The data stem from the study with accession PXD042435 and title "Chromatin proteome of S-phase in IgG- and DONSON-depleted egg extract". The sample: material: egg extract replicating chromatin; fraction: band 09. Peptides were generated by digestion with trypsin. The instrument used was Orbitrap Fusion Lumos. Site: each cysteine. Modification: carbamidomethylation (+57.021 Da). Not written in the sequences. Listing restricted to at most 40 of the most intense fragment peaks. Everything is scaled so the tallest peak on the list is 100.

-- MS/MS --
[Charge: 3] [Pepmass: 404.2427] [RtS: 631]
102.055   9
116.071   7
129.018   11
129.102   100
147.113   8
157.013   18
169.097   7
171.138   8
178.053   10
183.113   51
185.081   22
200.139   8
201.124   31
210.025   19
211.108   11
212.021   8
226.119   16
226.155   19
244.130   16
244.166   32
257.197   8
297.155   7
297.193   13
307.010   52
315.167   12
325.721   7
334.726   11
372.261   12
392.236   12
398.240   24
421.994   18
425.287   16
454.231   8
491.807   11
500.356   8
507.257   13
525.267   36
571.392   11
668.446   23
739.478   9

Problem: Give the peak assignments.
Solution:
- 147.113: y1
- 244.166: y2
- 372.261: y3
- 500.356: y4
- 571.392: y5
- 668.446: y6
- 334.726: y6^2
- 739.478: y7
- 491.807: y9^2
- 129.102: y1-H2O
- 226.155: y2-H2O
- 211.108: b2-H2O
- 454.231: b4-H2O
- 525.267: b5-H2O
- 102.055: a1
- 201.124: a2
- 398.240: prec-H2O^3
- 297.193: internal-KAP
- 315.167: internal-DKA
- 425.287: internal-PAKK

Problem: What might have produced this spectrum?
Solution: EVDKAPAKKPK (99%)

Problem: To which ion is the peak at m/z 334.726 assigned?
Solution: The peak at m/z 334.726 is y6^2: the last 6 residues (PAKKPK), charge 2+.

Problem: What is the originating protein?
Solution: Protein B4 (b4, P15308), residues 213 to 223; the same sequence is also encoded elsewhere (other genes: 2).

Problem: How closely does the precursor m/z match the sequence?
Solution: The error is -1.5 ppm, given a calculated m/z of 404.2433.